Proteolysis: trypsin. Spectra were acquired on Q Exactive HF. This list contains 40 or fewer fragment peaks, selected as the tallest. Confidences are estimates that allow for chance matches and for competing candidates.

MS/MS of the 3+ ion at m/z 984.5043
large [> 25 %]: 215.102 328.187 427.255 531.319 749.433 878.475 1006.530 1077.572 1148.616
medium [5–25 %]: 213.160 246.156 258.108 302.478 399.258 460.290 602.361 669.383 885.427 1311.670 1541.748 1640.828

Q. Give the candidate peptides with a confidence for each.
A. DVLVLELEEQNKTEYAAQEFAATLAR
Conf.: very high, 99%

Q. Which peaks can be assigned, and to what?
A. y2 246.156 | y4 460.290 | y5 531.319 | y6 602.361 | y7 749.433 | y8 878.475 | y9 1006.530 | y10 1077.572 | y11 1148.616 | y12 1311.670 | y14 1541.748 | b2 215.102 | b3 328.187 | b4 427.255 | b6 669.383 | b14 1640.828 | a4 399.258 | int(VL) 213.160 | int(EQ) 258.108

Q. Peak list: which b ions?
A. b2, b3, b4, b6 and b14.

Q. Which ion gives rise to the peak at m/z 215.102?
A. Ion: b2. m/z: 215.102. Corresponds to the first 2 residues (DV), charge 1+.

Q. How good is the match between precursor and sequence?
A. Theoretical m/z = 984.5047, thus error = -0.4 ppm.